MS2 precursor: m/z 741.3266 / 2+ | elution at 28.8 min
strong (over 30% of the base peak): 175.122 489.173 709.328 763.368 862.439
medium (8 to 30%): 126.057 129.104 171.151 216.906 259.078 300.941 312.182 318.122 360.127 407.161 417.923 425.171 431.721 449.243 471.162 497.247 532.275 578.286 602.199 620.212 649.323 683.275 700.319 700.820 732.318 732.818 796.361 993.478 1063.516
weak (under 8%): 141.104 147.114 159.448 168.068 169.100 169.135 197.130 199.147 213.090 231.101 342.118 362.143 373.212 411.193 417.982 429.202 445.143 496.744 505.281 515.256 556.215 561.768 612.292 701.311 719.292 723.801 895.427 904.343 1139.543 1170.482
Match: [-17.0265]-QM[+15.9949]TEMVNAEHHR
Probability correct: 0.99
Other contenders: nothing close
Molecular formula: C59H92N20O21S2; Precursor mass error: +13.4 ppm; Matched intensity: 67%; Cleavages seen: 10 of 11; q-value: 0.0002; From protein: DAK2 domain-containing protein (RAK27_17205, A0AAW9K3M9); Protein positions: 219-230; Observed mass: 1480.639 Da
What each peak is: p-64^2+ (709.328); y6 (763.368); b4 (489.173); y7 (862.439); y1 (175.122); y8 (993.478); y3 (449.243); b4-18 (471.162); y2 (312.182); y8^2+ (497.247); y4 (578.286); b2 (259.078); y5 (649.323); b3 (360.127); p-17^2+ (732.818); b5 (620.212); b4-64 (425.171); p-18^2+ (732.318); b5-18 (602.199); y7^2+ (431.721); y10^2+ (612.292); y9^2+ (561.768); b3-18 (342.118); b5-64 (556.215); TE-18 internal (213.090); TE internal (231.101); TEM internal (362.143); b10 (1170.482); b6 (719.292)

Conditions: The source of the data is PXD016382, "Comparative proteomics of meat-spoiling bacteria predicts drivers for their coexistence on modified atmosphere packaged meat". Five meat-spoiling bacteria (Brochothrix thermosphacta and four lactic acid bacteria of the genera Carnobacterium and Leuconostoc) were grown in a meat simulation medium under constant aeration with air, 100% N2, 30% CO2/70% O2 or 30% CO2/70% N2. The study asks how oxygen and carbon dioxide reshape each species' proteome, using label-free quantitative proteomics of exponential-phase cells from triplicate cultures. Recorded for this sample: material: bacterial cells; medium: meat simulation medium; time: exponential growth phase. The digesting enzyme was trypsin. MS instrument: Q Exactive HF-X | fragmentation: HCD.